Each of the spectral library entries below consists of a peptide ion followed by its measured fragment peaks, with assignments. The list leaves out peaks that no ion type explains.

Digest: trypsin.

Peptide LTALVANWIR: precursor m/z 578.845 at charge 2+
143.118 13 int(VA-CO)
157.133 15 int(AL-CO)
159.091 19 Imm-W
171.112 10 int(VA)
173.092 8 int(TA)
175.119 34 y1
185.128 13 int(AL)
187.144 34 a2
197.128 54 b2-H2O
215.139 21 b2
268.165 64 b3-H2O
286.175 25 b3
288.202 8 y2
588.323 22 y4
659.360 97 y5
758.428 100 y6
871.512 42 y7
942.549 81 y8
1043.599 18 y9
Confidence: 99%

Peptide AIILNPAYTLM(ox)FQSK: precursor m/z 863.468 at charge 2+
120.081 23 Imm-F
129.102 14 y1-H2O
136.076 24 Imm-Y
157.134 34 a2
185.128 73 b2
298.212 100 b3
341.218 22 int(ILN)
411.297 15 b4
509.273 15 y4
656.307 13 y5
870.439 18 y7
1033.502 17 y8
1137.594 57 y10-CH4SO
1201.591 78 y10
1251.634 16 y11-CH4SO
1315.636 17 y11
Confidence: 99%